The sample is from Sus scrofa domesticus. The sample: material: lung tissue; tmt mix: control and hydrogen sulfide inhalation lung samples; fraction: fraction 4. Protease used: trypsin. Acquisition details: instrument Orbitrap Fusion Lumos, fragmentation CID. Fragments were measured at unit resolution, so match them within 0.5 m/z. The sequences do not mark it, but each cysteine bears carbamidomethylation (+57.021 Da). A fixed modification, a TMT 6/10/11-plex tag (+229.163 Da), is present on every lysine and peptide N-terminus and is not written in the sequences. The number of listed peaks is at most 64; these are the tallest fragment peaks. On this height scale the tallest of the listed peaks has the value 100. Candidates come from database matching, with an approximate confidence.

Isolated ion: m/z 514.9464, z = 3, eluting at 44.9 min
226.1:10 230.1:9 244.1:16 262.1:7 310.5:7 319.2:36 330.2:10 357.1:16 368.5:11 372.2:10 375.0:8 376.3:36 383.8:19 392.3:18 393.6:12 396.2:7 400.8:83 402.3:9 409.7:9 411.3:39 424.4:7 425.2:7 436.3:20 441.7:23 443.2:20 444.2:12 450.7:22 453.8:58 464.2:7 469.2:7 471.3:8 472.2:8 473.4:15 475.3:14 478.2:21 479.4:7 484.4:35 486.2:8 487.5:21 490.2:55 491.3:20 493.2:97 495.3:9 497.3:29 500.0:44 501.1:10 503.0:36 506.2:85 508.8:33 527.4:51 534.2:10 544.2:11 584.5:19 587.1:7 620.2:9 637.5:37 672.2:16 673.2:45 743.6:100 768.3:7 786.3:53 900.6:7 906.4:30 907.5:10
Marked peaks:
376.3	y1 +K
490.2	y2 +N
637.5	y3 +M[Oxidation]
319.2	y3++
400.8	y4++ +Y
436.3	y5++ +A
493.2	y6++ +I
672.2	b4
743.6	b5 +A
372.2	b5++
906.4	b6 +Y
453.8	b6++
527.4	b7++ +M[Oxidation]
584.5	b8++ +N
620.2	y3-NH3
508.8	precursor-H2O+++
491.3	y2 isotope
907.5	b6 isotope
What it could be:
1) DVDIAYM[Oxidation]NK | 99%
PTMs: oxidation on M7
Calculated monoisotopic mass: 1541.8165 Da
Mass error: +0.5 ppm
Neutral mass: 1541.817 Da
Order not shown by the fragments: D1-D3